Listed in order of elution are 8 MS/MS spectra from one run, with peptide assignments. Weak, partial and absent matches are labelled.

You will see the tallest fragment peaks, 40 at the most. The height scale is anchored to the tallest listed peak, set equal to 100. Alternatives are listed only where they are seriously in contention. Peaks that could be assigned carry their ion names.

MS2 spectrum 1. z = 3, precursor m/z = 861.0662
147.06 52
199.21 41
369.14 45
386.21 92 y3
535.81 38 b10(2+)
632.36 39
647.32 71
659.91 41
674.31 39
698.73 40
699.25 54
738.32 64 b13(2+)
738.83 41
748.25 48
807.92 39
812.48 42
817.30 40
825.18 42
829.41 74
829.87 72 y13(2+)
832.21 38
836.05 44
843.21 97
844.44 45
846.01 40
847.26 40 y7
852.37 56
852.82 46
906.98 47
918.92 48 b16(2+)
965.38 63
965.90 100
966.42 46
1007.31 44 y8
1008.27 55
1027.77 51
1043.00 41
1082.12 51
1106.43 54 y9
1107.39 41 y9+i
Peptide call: TAISELHGNM[Oxidation]YIEVC[Carbamidomethyl]TSC[Carbamidomethyl]IPNR
Assignment confidence: 0.90

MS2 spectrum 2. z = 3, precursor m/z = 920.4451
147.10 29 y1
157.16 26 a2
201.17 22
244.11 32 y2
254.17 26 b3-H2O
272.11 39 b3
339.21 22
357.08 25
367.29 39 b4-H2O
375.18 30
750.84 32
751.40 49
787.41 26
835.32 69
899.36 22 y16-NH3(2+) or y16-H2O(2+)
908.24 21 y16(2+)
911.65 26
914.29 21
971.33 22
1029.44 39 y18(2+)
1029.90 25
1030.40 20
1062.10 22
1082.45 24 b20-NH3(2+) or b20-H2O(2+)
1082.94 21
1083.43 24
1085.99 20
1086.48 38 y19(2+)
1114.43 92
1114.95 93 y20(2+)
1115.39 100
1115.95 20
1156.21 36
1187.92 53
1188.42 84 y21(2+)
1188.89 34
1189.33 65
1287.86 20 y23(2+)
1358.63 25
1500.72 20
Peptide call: LASLFGLDQATM[Oxidation]GHGNEFFQYTAPK
Assignment confidence: 0.90

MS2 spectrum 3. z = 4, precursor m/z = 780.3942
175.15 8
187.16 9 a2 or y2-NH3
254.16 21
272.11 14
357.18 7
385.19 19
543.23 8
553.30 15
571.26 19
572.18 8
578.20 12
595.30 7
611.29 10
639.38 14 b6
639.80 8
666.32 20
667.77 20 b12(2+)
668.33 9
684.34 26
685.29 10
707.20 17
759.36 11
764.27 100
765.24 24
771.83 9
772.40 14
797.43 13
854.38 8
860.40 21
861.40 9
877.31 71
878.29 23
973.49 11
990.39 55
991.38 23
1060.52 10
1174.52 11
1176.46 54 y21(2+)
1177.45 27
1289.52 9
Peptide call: DVTLPLEAERPLVTDM[Oxidation]TPSLETEM[Oxidation]TLGK
Assignment confidence: 0.50
Could also be: other, probability 0.50

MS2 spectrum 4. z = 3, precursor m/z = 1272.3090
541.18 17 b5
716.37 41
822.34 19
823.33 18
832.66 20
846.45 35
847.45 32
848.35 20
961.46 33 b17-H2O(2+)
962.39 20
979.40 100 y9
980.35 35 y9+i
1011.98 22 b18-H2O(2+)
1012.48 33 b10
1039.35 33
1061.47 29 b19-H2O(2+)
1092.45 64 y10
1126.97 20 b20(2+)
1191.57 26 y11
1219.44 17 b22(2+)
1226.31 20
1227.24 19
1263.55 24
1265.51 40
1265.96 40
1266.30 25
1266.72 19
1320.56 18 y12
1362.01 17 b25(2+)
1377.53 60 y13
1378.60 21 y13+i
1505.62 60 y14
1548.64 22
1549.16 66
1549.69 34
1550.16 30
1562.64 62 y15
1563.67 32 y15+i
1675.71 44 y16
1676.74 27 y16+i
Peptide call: LGTIRPSSTVM[Oxidation]NM[Oxidation]NEIYTVLGQGEVLPTAFEASEK
Assignment confidence: 0.90

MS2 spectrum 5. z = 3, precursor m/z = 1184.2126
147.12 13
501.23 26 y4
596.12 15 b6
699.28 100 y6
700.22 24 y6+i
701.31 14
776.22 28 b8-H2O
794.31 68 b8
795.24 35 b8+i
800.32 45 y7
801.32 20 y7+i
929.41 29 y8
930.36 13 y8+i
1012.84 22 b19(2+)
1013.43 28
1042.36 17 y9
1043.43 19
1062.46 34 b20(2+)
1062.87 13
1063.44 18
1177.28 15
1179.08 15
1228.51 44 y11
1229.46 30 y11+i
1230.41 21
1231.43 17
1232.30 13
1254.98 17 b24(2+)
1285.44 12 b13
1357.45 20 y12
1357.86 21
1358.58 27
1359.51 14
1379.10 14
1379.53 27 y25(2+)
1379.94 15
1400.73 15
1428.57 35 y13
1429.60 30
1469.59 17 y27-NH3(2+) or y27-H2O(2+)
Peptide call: AQGSHDPTPPPSLDM[Oxidation]FAEEVAEGELETPTPTQR
Assignment confidence: 0.90

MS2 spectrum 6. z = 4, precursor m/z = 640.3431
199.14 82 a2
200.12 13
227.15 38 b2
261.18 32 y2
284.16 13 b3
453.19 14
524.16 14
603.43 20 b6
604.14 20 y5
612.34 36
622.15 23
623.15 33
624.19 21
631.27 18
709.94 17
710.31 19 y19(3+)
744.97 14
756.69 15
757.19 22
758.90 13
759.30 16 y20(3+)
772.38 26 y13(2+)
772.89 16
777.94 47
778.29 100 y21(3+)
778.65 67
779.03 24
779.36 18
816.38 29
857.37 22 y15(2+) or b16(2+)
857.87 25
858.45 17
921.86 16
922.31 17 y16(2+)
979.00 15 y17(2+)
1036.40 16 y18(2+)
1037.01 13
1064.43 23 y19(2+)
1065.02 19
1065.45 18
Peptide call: LLGM[Oxidation]GDIEGLIDKVNELKLDDNK
Assignment confidence: 0.90

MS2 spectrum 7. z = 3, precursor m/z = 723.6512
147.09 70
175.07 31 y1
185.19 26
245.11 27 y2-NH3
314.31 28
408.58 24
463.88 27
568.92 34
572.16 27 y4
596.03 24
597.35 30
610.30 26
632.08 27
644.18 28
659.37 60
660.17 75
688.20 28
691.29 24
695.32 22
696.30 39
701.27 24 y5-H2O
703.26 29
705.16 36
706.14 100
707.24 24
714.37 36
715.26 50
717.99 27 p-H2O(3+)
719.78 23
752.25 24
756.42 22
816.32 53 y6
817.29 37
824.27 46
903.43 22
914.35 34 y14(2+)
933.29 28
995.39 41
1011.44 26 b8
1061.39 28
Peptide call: WGVFDEYNVDQPFYM[Oxidation]SR
Assignment confidence: 0.90

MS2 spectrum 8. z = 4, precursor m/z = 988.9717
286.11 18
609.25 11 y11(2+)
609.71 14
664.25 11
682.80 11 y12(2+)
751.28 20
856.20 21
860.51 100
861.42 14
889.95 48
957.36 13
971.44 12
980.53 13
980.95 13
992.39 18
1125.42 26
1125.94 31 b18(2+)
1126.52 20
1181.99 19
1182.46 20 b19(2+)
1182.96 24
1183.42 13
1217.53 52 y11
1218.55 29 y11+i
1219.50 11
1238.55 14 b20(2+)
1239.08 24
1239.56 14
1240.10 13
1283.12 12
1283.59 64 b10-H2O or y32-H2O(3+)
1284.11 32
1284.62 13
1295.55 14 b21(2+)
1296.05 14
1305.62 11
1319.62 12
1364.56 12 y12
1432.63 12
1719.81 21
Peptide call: SHFEDM[Oxidation]IDYFC[Carbamidomethyl]AIHEPLQLLIFPEGTDLTENNK
Assignment confidence: 0.60
Could also be: other, probability 0.40

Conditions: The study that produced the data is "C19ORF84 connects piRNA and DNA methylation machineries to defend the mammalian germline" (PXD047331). The sample was prepared from Mus musculus. The digestion used trypsin. Spectra were acquired by HCD fragmentation; the instrument was Orbitrap Fusion Lumos. Expect fragment mass errors of up to 0.5 m/z.